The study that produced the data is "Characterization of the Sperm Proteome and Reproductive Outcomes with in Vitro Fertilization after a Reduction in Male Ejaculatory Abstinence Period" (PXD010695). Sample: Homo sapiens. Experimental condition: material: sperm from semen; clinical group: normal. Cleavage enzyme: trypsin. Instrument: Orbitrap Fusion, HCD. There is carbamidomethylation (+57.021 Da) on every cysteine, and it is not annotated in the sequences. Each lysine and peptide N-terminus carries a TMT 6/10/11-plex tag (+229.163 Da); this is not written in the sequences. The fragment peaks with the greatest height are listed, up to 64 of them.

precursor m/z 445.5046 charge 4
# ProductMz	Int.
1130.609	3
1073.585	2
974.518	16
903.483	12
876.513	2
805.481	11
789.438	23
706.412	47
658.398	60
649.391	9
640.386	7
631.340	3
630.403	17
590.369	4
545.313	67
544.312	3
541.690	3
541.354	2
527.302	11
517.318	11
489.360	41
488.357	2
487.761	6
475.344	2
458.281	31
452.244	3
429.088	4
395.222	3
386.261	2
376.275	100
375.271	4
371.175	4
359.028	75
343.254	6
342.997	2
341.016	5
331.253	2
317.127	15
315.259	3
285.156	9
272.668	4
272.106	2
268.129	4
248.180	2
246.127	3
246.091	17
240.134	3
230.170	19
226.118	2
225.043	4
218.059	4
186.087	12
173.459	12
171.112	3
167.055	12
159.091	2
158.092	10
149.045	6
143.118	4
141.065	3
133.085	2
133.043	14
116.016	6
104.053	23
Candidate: IDSLMNAVGCLK
Estimated probability: 99%
Alternatives: none
Chemical formula: C71[13C]8H137N17[15N]2O22S2 | Explained intensity: 76% | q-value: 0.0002 | Organism: Homo sapiens | Measured neutral mass: 1777.989 Da | Order taken from the database: none
Identified fragments:
- y1 +K, 376.275
- y2 +L, 489.360
- y3 +C, 649.391
- y4 +G, 706.412
- y5 +V, 805.481
- y6 +A, 876.513
- b1 +I, 343.254
- b2 +D, 458.281
- b3 +S, 545.313
- b4 +L, 658.398
- b5 +M, 789.438
- b6 +N, 903.483
- b7 +A, 974.518
- b8 +V, 1073.585
- b9 +G, 1130.609
- b3-H2O, 527.302
- b4-H2O, 640.386
- a1, 315.259
- a3, 517.318
- a4, 630.403
- internal-AV-CO, 143.118
- internal-NA-CO, 158.092
- internal-AV, 171.112
- internal-NA, 186.087
- internal-GC, 218.059
- internal-MN, 246.091
- internal-NAV, 285.156
- internal-MNA, 317.127
- imm M, 104.053
- imm C(cam), 133.043
- cleaved tag, 230.170